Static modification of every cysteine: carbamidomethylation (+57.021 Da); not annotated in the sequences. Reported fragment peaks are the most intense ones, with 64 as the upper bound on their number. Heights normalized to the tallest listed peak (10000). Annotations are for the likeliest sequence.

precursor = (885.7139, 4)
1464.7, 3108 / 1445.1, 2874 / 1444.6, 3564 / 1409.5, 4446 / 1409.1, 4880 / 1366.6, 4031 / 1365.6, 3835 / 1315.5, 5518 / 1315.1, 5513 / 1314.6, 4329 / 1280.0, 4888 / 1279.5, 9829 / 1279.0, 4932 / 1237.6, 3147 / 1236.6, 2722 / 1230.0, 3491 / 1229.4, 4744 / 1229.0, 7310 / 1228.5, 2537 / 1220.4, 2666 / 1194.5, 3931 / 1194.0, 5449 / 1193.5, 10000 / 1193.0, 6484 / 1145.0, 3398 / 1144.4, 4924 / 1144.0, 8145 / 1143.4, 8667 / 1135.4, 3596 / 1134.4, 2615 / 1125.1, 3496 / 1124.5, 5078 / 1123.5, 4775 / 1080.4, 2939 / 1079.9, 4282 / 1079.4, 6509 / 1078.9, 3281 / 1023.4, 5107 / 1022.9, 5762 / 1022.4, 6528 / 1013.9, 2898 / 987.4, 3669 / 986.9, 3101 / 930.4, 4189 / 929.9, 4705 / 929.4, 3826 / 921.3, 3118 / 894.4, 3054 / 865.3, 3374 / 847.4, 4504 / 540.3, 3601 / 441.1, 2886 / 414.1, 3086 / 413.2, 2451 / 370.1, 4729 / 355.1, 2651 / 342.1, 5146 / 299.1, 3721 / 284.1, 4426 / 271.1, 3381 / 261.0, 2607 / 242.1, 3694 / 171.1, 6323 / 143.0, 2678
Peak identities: 143.0 -> a2 | 171.1 -> b2 | 261.0 -> y3 | 284.1 -> b3 | 342.1 -> y4-H2O | 355.1 -> b4 | 540.3 -> b7 | 847.4 -> y8 | 987.4 -> y18^2 | 1022.4 -> y19^2 | 1078.9 -> y20^2 | 1123.5 -> y10 | 1134.4 -> y21-H2O^2 | 1143.4 -> y21^2 | 1193.5 -> y22^2 | 1220.4 -> y23-NH3^2 | 1229.0 -> y23^2 | 1236.6 -> y11 | 1279.5 -> y24^2 | 1315.1 -> y25^2 | 1365.6 -> y12 | 1366.6 -> y12+i | 1409.1 -> y27^2 | 1444.6 -> y28^2 | 1464.7 -> y13
Top hit: VAIAGAGLAGMATAVELADAGHQVEIFESRPFVGGK
Certainty: 0.99
Mods: none
Elemental formula: C157H251N43O48S
Share of listed intensity explained: 42%
Backbone bonds with an ion: 20 of 35
From protein: 9,9'-di-cis-zeta-carotene desaturase (Tery_3954, Q10XP3)
Residues: 3-38
Species: Trichodesmium erythraeum
Precursor neutral mass: 3538.826 Da

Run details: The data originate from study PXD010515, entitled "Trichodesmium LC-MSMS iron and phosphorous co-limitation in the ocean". The sample was taken from Trichodesmium erythraeum IMS101. Experimental condition: strain: IMS101. Protein cleavage by trypsin. What were the spectra measured on? Orbitrap Fusion. Fragment m/z values are accurate only to about 0.5.